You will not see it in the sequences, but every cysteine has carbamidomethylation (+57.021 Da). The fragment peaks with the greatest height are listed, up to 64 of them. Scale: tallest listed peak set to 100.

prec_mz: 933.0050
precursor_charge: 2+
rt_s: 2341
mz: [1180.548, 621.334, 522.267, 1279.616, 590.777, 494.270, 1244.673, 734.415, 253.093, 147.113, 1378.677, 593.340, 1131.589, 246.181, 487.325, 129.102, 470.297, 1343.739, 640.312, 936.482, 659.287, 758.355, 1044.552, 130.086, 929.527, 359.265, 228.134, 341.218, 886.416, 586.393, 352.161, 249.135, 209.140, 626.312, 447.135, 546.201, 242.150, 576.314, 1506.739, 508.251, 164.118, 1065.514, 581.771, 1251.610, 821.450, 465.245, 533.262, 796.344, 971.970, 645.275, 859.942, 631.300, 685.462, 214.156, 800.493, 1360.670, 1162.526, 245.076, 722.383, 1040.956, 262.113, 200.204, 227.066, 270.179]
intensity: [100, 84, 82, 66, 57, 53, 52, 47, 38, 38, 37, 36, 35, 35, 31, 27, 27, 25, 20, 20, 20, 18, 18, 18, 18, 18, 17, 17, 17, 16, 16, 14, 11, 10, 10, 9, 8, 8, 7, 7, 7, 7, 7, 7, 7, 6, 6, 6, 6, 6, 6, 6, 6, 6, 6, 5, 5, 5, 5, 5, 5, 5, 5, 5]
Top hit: VGIDHVLSDEDVVQIVK - 99%
Calculated monoisotopic mass: 1863.9942 Da; Precursor error: +0.7 ppm; Matched intensity: 87%; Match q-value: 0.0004
Peak annotations:
a2	129.10
y1-NH3	130.09
y1	147.11
int(QI-CO)	214.16
int(DE-H2O)	227.07
int(VQ)	228.13
int(QI)	242.15
int(DE)	245.08
y2	246.18
int(DH)	253.09
b3	270.18
int(VQI)	341.22
int(DHV)	352.16
y3	359.27
int(SDED)	447.14
int(IDHV)	465.25
y4-NH3	470.30
y4	487.33
a5	494.27
b5	522.27
b10 2+	533.26
b11-H2O 2+	581.77
y5	586.39
b11 2+	590.78
a6	593.34
b6	621.33
b12-H2O 2+	631.30
b12 2+	640.31
y6	685.46
b7	734.42
y7	800.49
b8	821.45
b16 2+	859.94
y8	929.53
b9	936.48
y9	1044.55
b10	1065.51
y10	1131.59
b11-H2O	1162.53
b11	1180.55
y11	1244.67
b12	1279.62
y12	1343.74
b13-H2O	1360.67
b13	1378.68
b14	1506.74

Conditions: Proteins were proteolysed with trypsin. Instrument used: Orbitrap Fusion.